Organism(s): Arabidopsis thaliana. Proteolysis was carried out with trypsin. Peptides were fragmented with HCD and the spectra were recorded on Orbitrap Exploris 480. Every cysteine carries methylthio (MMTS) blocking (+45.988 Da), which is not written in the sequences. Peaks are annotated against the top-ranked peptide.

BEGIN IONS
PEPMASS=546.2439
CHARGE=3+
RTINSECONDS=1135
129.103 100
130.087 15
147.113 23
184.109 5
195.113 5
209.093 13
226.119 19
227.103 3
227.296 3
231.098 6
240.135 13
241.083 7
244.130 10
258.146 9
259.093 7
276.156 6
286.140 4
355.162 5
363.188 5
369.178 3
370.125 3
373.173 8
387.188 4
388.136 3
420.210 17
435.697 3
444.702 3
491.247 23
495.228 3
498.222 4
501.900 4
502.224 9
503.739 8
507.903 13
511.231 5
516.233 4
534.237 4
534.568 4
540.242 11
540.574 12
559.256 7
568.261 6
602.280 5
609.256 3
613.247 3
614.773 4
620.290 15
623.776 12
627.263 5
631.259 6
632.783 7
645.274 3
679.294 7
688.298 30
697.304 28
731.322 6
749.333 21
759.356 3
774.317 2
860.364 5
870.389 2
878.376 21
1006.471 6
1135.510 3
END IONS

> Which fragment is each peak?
[(129.103, "y1-H2O"), (130.087, "y1-NH3"), (147.113, "y1"), (226.119, "b2-H2O"), (227.103, "b2-NH3"), (231.098, "int(EE-CO)"), (241.083, "int(EE-H2O)"), (244.130, "b2"), (258.146, "y2-H2O"), (259.093, "int(EE)"), (276.156, "y2"), (355.162, "b3-H2O"), (363.188, "y3"), (369.178, "int(KEE-H2O)"), (370.125, "int(EEE-H2O)"), (373.173, "b3"), (387.188, "int(KEE)"), (388.136, "int(EEE)"), (420.210, "y4"), (435.697, "b7-H2O^2+"), (444.702, "b7^2+"), (491.247, "y5"), (495.228, "y9-NH3^2+"), (503.739, "y9^2+"), (507.903, "y13^3+"), (516.233, "int(KEEE)"), (540.242, "precursor-H2O^3+"), (540.574, "precursor-NH3^3+"), (559.256, "y10-H2O^2+"), (568.261, "y10^2+"), (602.280, "y6-H2O"), (613.247, "b5-H2O"), (620.290, "y6"), (623.776, "y11-H2O^2+"), (631.259, "b5"), (632.783, "y11^2+"), (688.298, "y12-H2O^2+"), (697.304, "y12^2+"), (731.322, "y7-H2O"), (749.333, "y7"), (759.356, "b6"), (860.364, "y8-H2O"), (870.389, "b7-H2O"), (878.376, "y8"), (1006.471, "y9"), (1135.510, "y10")]

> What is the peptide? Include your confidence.
#1 DKEEEKEEEAGSEK: 99%